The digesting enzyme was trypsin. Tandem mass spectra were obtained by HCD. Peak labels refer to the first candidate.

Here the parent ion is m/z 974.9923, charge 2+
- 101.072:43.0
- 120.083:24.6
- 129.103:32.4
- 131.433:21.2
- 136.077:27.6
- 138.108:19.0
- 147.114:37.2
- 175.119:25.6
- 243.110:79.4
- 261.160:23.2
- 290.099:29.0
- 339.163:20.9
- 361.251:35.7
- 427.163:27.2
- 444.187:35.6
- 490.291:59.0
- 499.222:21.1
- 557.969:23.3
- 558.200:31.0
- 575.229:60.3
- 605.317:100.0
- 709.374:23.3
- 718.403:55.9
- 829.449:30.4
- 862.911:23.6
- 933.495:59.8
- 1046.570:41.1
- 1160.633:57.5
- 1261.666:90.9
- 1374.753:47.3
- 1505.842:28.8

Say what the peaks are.
147.11 = y1; 361.25 = y3; 490.29 = y4; 605.32 = y5; 718.40 = y6; 933.50 = y8; 1046.57 = y9; 1160.63 = y10; 1261.67 = y11; 1374.75 = y12; 444.19 = b4; 575.23 = b5; 129.10 = y1-H2O; 427.16 = b4-NH3; 558.20 = b5-NH3; 243.11 = int(NQ); 101.07 = imm. Q

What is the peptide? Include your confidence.
SNQNMLTNLSQLN(+0.98)ETLK
Assignment confidence: 0.99

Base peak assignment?
It is y5 at m/z 605.317: the last 5 residues (NETLK), charge 1+.

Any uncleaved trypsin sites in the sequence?
No site was missed.

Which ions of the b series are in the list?
b4 and b5.